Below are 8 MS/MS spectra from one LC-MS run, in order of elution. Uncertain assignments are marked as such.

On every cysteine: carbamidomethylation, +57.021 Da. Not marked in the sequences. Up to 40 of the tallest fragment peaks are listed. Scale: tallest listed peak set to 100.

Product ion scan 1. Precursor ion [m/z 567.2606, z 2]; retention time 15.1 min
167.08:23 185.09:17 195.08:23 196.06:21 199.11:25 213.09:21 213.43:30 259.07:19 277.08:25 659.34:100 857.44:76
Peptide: EM[+15.9949]PTPGSEAAK - 0.60
Peak assignments: 659.34 = y7; 857.44 = y9; 277.08 = b2; 213.09 = b2-CH4SO; 259.07 = b2-H2O; 199.11 = internal-PT

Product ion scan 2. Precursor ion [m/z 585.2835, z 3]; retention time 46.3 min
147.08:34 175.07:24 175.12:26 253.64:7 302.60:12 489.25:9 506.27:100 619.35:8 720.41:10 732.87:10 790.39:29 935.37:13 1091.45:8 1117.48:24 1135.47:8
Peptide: SSDSETRGDVTLPAYR - 0.90
Molecular formula: C72H116N22O29
Calculated mass: 1752.8279 Da
Peak assignments: 175.12 = y1; 506.27 = y4; 253.64 = y4++; 619.35 = y5; 720.41 = y6; 732.87 = y13++; 790.39 = y14++; 175.07 = b2; 935.37 = b9; 489.25 = y4-NH3; 1117.48 = b11-H2O; 147.08 = a2

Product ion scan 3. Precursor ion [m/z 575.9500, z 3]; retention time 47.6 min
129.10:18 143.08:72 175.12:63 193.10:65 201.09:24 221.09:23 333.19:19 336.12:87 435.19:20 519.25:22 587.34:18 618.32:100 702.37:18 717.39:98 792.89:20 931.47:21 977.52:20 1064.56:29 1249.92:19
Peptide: AAEGDAFSFKDFHKR - 0.90
Molecular formula: C78H112N22O23
Calculated mass: 1724.8271 Da
Peak assignments: 175.12 = y1; 587.34 = y4; 702.37 = y5; 977.52 = y7; 1064.56 = y8; 143.08 = b2
Another precursor seems to contribute: GYDVVVADSAR, charge 2, m/z 576.29; its peaks: 221.09 = b2; 333.19 = y3; 336.12 = b3; 435.19 = b4; 519.25 = y5; 618.32 = y6; 717.39 = y7

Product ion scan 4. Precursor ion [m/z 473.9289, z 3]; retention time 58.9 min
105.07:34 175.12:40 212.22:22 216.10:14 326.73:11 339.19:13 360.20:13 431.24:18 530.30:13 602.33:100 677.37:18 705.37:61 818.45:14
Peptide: SQLRGYIEGQLR - 0.90
Molecular formula: C61H102N20O19
Calculated mass: 1418.7630 Da
Peak assignments: 175.12 = y1; 602.33 = y5; 216.10 = b2; 705.37 = b6; 818.45 = b7; 677.37 = a6

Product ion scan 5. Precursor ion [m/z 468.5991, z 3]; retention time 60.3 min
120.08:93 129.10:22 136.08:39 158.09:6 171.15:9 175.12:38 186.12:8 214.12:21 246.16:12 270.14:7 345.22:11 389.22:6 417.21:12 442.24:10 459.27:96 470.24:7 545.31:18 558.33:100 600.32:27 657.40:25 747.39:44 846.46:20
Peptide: AMKPTAFVVNVAR - 0.99
Molecular formula: C63H106N18O16S
Calculated mass: 1402.7755 Da
Peak assignments: 175.12 = y1; 246.16 = y2; 345.22 = y3; 459.27 = y4; 558.33 = y5; 657.40 = y6; 600.32 = b6; 747.39 = b7; 846.46 = b8; 158.09 = y1-NH3; 442.24 = y4-NH3; 186.12 = internal-VN-CO; 214.12 = internal-VN; 270.14 = internal-PTA; 417.21 = internal-PTAF; 120.08 = imm. F

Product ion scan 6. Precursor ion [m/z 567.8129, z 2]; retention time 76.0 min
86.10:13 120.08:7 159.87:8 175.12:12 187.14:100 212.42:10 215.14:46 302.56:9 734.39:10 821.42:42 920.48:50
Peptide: TLVSSMIIDR - 0.90
Molecular formula: C48H87N13O16S
Calculated mass: 1133.6114 Da
Peak assignments: 175.12 = y1; 734.39 = y6; 821.42 = y7; 920.48 = y8; 215.14 = b2; 187.14 = a2; 86.10 = imm. L/I

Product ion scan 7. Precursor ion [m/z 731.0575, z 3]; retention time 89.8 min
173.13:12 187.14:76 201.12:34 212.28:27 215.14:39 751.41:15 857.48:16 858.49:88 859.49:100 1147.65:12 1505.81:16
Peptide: TIADIATPDDKTVVFTLSQR - 0.60
Peak assignments: 751.41 = y6; 1505.81 = y13; 215.14 = b2; 187.14 = a2

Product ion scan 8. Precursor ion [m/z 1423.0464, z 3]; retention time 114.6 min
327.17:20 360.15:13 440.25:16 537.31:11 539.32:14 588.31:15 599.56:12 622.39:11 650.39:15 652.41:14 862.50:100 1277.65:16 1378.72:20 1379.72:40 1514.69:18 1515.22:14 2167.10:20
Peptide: FTEPLPTGAIVISSNDDEDVPVYSTQITGATADPVKDYLK - 0.60
Peak assignments: 862.50 = y7; 1277.65 = y12; 1378.72 = y13; 2167.10 = y20; 1514.69 = y28++; 588.31 = b5; 360.15 = b3-H2O; 539.32 = internal-PTGAIV

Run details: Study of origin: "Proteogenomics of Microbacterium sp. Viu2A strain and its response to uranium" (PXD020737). The specimen is from Microbacterium sp. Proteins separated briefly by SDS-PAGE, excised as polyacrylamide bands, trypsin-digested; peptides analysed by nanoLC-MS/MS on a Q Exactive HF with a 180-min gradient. Conditions of this sample: strain: Viu2A. Proteins were cut into peptides with trypsin. The spectra were recorded on Q Exactive HF.